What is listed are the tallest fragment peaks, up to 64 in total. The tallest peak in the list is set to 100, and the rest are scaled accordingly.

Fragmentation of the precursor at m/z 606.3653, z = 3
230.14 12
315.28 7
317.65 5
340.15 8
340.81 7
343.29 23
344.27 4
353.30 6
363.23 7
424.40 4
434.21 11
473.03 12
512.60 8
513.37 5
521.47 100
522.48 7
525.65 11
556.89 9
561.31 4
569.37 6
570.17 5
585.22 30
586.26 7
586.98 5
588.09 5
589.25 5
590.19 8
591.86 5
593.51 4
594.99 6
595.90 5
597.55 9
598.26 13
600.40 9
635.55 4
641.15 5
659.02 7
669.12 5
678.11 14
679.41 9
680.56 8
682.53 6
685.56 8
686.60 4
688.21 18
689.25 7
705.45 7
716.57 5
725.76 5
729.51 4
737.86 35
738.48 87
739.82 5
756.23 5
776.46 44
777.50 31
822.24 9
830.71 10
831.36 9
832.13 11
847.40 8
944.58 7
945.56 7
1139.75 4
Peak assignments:
mz,ion
679.41,y6
847.40,y8 +PA
424.40,y8(2+)
944.58,y9 +P
473.03,y9(2+)
521.47,y10(2+) +P
556.89,y11(2+) +A
641.15,y13(2+) +PA
737.86,y15(2+) +PP
343.29,b1 +[+229.1629]-L
705.45,b5
776.46,b6 +A
822.24,b15(2+)
525.65,b9-H2O(2+)
315.28,a1
600.40,p-H2O(3+)
Peptide: [+229.1629]-LPPPAAPPPAPPPGRR
P(correct): 99%
Close rivals: -
Mods: a TMT 6/10/11-plex tag on the N-terminus
Chemical formula: C82[13C]4H138N23[15N]O19
Calculated monoisotopic mass: 1816.0675 Da
Precursor error: +3.6 ppm
Matched intensity: 39%
Bond coverage: 8 of 15
Protein match: FMR1 autosomal homolog 2 (Fxr2, A0A991EKZ2)
Protein's organism: Mus musculus
Neutral mass: 1816.074 Da
Order not fixed by the main ion series: P4-A5, P9-A10, P11-R15

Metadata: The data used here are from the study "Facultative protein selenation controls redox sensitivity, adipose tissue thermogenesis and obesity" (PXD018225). The sample was prepared from Mus musculus. The digesting enzyme was trypsin. Precursors were fragmented using CID; instrument: LTQ Orbitrap Velos. Low-resolution MS/MS; allow 0.5 m/z on fragment masses.